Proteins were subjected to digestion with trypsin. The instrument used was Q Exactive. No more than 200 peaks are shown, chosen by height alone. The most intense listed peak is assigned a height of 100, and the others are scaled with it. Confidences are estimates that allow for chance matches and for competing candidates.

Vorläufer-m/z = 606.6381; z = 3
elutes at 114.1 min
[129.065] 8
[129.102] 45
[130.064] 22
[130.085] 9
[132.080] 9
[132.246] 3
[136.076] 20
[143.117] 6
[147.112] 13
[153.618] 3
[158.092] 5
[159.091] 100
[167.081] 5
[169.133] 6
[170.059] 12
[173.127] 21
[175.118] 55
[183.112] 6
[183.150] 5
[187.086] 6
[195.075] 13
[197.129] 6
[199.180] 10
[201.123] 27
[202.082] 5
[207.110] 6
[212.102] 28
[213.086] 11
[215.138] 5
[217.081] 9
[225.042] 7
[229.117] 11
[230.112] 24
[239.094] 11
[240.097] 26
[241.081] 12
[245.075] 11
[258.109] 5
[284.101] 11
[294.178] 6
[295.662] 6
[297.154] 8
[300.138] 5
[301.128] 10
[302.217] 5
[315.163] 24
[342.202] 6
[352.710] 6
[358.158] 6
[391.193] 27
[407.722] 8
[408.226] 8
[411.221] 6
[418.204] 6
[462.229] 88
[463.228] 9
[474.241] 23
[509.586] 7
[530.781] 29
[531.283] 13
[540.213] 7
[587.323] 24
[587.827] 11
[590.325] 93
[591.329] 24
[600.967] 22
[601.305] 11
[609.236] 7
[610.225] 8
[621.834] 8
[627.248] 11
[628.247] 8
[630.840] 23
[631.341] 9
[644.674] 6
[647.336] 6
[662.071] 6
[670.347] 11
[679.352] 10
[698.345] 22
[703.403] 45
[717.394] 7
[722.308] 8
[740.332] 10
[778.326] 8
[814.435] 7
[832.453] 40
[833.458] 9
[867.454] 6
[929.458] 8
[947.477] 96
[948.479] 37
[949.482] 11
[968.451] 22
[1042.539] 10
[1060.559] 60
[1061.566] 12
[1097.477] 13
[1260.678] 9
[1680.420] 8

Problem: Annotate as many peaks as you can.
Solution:
mz,ion
175.118,y1 +R
391.193,y3 +TD
462.229,y4 +A
590.325,y5 +K
295.662,y5^2+
703.403,y6 +L
832.453,y7 +E
947.477,y8 +D
474.241,y8^2+
1060.559,y9 +L
530.781,y9^2+
587.323,y10^2+ +L
1260.678,y11 +S
630.840,y11^2+
258.109,b2 +QE
158.092,y1-17
814.435,y7-18
407.722,y7-18^2+
929.458,y8-18
1042.539,y9-18
621.834,y11-18^2+
679.352,y12-17^2+
240.097,b2-18
241.081,b2-17
540.213,b4-18
627.248,b5-18
740.332,b6-18
968.451,b8-18
1097.477,b9-18
230.112,a2
600.967,parent-17^3+
173.127,int(SL-28)
183.112,int(SL-18)
201.123,int(SL)
202.082,int(NS)
217.081,int(TD)
229.117,int(LD)
245.075,int(DE)
297.154,int(NSL-18)
301.128,int(WN)
315.163,int(NSL)
342.202,int(LLD)
358.158,int(LDE)
159.091,immonium W
408.226,y7-18^2+ iso1
463.228,y4 iso1
531.283,y9^2+ iso1
587.827,y10^2+ iso1
591.329,y5 iso1
601.305,parent-17^3+ iso1
628.247,b5-18 iso1
631.341,y11^2+ iso1
833.458,y7 iso1
948.479,y8 iso1
949.482,y8 iso2
1061.566,y9 iso1

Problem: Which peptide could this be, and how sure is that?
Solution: QEWNSLLDELKATDR
Match confidence: 99%

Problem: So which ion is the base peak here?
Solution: You are looking at immonium W at m/z 159.091, which corresponds to the immonium ion of tryptophan.

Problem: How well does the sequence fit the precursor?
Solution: Calculated m/z 606.6391 implies an error of -1.7 ppm.

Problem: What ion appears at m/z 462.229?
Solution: You are looking at y4 at m/z 462.229, which corresponds to the last 4 residues (ATDR), charge 1+.

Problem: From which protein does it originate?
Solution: ATP-dependent 6-phosphofructokinase (MEDL_38709, A0A8S3T2K9), residues 148 to 162 (not unique: other genes encoding it, 2).